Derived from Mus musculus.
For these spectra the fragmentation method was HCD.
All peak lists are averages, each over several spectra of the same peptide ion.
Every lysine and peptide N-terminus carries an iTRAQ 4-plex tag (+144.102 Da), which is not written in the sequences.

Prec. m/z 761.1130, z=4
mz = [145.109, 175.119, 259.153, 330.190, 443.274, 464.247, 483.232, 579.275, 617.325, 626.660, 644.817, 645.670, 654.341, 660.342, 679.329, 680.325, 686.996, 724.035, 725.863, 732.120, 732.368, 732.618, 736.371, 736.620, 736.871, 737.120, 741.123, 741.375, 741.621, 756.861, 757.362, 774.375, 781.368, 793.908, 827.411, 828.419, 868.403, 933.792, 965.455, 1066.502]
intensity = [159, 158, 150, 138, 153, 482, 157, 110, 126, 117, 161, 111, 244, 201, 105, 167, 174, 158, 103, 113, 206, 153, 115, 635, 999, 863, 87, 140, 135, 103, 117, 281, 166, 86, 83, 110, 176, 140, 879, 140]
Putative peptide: NALSEDSVGRDS[Phospho]KTFTPSTTDTSTR (75%) or NALSEDS[Phospho]VGRDSKTFTPSTTDTSTR (15%)
Peak identities under the best match:
736.871  p-H3PO4 4+ M+1
965.455  y9
737.120  p-H3PO4 4+ M+2
736.620  p-H3PO4 4+
464.247  y4
774.375  b6
868.403  y8
680.325  y6
781.368  y7
644.817  b11 2+
145.109  whole tag
175.119  y1
483.232  y9 2+
443.274  b3
259.153  b1
1066.502  y10
330.190  b2
828.419  y14-H3PO4 2+
579.275  y5
679.329  b12-H3PO4 2+
756.861  p-NH3 4+
793.908  y13 2+